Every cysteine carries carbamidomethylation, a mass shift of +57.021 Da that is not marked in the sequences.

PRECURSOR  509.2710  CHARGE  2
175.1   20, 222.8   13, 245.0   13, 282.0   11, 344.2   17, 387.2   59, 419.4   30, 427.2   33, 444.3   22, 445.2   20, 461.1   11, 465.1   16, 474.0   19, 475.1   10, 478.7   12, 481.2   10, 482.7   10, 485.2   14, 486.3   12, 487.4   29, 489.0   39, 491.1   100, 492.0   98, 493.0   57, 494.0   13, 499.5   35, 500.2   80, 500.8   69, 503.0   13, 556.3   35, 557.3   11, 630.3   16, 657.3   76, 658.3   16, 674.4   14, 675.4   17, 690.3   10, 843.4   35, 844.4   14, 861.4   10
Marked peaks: 175.1 is y(1), 861.4 is y(10), 843.4 is b(10), 485.2 is y(5)-NH3, 427.2 is b(5)-H2O or y(4)-H2O, 445.2 is y(4) or b(5), 630.3 is y(7) or b(8), 500.2 is precursor-H2O++, 844.4 is b(10) isotope
Ranked matches:
  RGSSGAGGRGR (0.75)
  DEVTWLVR (0.05)
More than one peptide fits the precursor and some of the fragments.
Precursor neutral mass: 1016.527 Da

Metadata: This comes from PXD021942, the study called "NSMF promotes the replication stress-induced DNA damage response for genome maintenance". Organism(s): Homo sapiens. Experimental condition: strain: HEK293T; material: cell lysate; extract: FLAG-M2 immunoprecipitation, in-gel digest. Digestion was done with trypsin. The spectra come from Orbitrap Fusion Lumos, and fragmentation was by CID. Expect fragment mass errors of up to 0.5 m/z.